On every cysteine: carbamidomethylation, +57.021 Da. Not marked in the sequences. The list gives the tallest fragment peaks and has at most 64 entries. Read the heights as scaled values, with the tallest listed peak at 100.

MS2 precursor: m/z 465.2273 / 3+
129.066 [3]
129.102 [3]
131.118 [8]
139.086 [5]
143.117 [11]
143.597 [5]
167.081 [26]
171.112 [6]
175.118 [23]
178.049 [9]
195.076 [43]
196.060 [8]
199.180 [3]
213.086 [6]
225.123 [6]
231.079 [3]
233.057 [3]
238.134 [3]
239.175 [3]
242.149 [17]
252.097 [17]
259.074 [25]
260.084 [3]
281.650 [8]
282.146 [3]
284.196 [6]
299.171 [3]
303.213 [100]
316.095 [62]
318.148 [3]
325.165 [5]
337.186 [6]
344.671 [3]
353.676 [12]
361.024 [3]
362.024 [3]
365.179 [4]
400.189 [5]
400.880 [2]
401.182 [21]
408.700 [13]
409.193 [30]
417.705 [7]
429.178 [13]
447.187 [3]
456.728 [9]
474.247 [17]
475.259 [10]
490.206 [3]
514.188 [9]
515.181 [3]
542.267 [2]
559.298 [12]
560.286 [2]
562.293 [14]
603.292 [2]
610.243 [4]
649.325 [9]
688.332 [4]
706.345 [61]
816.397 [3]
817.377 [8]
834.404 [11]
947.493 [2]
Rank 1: EM(+15.99)GLLQGSSGDKR
P(correct): 0.99
Also possible: nothing close
PTMs: oxidation on M2
Precursor error: -4.8 ppm
Taxon: Homo sapiens
Measured neutral mass: 1392.660 Da
Order taken from the database: E1-M2, G3-L4, G10-D11
Explained peaks: 143.117 internal GL-CO | 143.597 y2-NH3²⁺ | 171.112 internal GL | 175.118 y1 | 213.086 b2-CH4SO | 238.134 y4²⁺ | 242.149 internal LQ | 259.074 b2-H2O | 281.650 y5²⁺ | 284.196 internal GLL | 299.171 internal LQG | 303.213 y2 | 316.095 b3-H2O | 318.148 internal M(+15.99)GL | 325.165 y6²⁺ | 344.671 y7-H2O²⁺ | 353.676 y7²⁺ | 408.700 y8-H2O²⁺ | 409.193 y8-NH3²⁺ | 417.705 y8²⁺ | 429.178 b4-H2O | 447.187 b4 | 474.247 y9²⁺ | 475.259 y4 | 542.267 b5-H2O | 559.298 y11²⁺ | 562.293 y5 | 649.325 y6 | 688.332 b6 | 706.345 y7 | 816.397 y8-H2O | 817.377 y8-NH3 | 834.404 y8 | 947.493 y9

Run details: Biological source: Homo sapiens. The technique used to fragment the peptides was HCD.